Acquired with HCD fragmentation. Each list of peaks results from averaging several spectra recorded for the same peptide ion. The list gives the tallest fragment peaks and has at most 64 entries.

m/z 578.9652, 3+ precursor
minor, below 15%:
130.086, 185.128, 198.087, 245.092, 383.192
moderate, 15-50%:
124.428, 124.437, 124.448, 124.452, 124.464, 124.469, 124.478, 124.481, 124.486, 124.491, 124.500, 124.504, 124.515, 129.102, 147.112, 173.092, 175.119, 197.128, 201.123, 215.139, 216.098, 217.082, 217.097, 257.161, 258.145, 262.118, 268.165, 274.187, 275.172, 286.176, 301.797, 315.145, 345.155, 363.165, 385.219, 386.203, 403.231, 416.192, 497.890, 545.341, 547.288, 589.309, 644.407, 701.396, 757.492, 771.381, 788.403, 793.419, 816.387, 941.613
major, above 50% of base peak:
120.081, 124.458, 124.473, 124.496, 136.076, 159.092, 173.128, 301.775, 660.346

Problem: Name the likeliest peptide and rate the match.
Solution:
- FNTALEASLQAWQQK (confidence 99%)

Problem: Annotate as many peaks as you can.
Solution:
y1	147.112
y2	275.172
y3	403.231
y4	589.309
y5	660.346
y6	788.403
b2	262.118
b3	363.165
b5	547.288
y1-H2O	129.102
y1-NH3	130.086
y2-H2O	257.161
y2-NH3	258.145
y3-H2O	385.219
y3-NH3	386.203
y6-NH3	771.381
b2-NH3	245.092
b3-H2O	345.155
b4-H2O	416.192
b8-H2O	816.387
TAL-H2O internal	268.165
TAL internal	286.176
immonium F	120.081
immonium W	159.092

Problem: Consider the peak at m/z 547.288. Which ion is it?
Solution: The ion b5 gives the peak at m/z 547.288; it corresponds to the first 5 residues (FNTAL), charge 1+.

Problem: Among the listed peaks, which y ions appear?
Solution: y1, y2, y3, y4, y5 and y6.

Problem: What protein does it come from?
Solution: Protein TrbI (trbI, P18006), residues 80 to 94.

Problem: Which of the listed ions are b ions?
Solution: b2, b3 and b5.